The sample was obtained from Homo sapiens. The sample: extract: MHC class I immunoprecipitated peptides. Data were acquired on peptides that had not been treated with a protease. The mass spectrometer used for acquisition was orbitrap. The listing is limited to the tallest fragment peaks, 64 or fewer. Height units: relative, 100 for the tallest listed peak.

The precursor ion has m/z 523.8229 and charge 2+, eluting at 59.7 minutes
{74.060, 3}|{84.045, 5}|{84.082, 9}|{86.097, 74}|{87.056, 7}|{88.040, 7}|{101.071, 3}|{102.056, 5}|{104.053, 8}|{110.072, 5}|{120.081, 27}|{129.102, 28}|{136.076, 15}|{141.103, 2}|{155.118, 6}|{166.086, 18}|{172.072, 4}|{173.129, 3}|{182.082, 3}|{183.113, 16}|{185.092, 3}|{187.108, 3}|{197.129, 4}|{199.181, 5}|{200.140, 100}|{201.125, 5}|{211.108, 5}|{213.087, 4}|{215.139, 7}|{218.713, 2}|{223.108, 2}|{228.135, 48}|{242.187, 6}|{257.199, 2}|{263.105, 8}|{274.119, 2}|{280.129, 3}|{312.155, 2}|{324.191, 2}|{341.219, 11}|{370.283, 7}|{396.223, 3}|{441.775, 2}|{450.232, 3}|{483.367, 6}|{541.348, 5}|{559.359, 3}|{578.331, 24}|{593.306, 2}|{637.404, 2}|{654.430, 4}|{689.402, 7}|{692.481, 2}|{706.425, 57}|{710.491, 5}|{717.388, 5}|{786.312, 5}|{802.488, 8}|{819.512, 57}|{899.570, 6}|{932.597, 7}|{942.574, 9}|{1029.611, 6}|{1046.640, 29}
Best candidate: NLIKKIGNF
Probability correct: 99%
Competing matches: none
Mods: none; Molecular formula: C49H83N13O12; Mass error: +2.7 ppm; Explained intensity: 72%; Bonds covered: 8 of 8; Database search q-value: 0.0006; Species: Homo sapiens; Residues whose order the peaks leave open: none
Annotation: 84.082 -> imm. K-NH3, 86.097 -> imm. L/I, 87.056 -> a1, 120.081 -> imm. F, 166.086 -> y1, 172.072 -> int. GN, 200.140 -> a2, 211.108 -> b2-NH3, 228.135 -> b2, 242.187 -> int. IK, 257.199 -> int. KK, 263.105 -> y2-NH3, 280.129 -> y2, 324.191 -> b3-NH3, 341.219 -> b3, 370.283 -> int. IKK, 450.232 -> y4, 483.367 -> int. LIKK, 578.331 -> y5, 689.402 -> y6-NH3, 692.481 -> b6-H2O, 706.425 -> y6, 710.491 -> b6, 802.488 -> y7-NH3, 819.512 -> y7, 932.597 -> y8, 1046.640 -> precursor